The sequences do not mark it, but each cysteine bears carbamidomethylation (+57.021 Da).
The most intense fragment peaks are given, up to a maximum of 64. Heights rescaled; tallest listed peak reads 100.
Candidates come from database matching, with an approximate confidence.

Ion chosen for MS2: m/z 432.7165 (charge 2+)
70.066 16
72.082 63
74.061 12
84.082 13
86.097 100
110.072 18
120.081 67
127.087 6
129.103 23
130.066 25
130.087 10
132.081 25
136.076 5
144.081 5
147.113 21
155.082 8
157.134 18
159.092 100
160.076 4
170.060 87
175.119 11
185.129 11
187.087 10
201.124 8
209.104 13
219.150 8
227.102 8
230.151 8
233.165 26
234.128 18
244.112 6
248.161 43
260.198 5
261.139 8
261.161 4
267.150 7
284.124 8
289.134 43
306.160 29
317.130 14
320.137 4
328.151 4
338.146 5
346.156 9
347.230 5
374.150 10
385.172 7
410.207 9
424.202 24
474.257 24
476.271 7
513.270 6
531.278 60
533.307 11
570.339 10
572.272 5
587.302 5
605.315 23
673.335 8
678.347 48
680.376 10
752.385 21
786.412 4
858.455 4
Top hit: WFGPETK
Estimated probability: 99%
Chemical formula: C42H57N9O11
Theoretical neutral mass: 863.4178 Da
Intensity explained: 42%
From protein: Transporter substrate-binding domain-containing protein (GPY51_18500, A0A6L9JT05)
Protein positions: 253-259
Measured neutral mass: 863.418 Da
Residues the ladder does not order: P4-E5
Peaks accounted for:
m/z 70.07: imm P
m/z 74.06: imm T
m/z 84.08: imm K-NH3
m/z 120.08: imm F
m/z 129.10: y(1)-H2O
m/z 130.09: y(1)-NH3
m/z 147.11: y(1)
m/z 159.09: imm W
m/z 230.15: y(2)-H2O
m/z 248.16: y(2)
m/z 284.12: internal GPE
m/z 306.16: a(2)
m/z 328.15: internal PET
m/z 385.17: internal GPET
m/z 424.20: prec-NH3(2+)
m/z 474.26: y(4)
m/z 513.27: y(5)-H2O
m/z 531.28: y(5)
m/z 678.35: y(6)

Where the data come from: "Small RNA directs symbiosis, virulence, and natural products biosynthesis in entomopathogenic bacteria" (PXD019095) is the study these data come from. Sample organism: Photorhabdus laumondii. Proteins were subjected to digestion with trypsin. Data were collected on Q Exactive.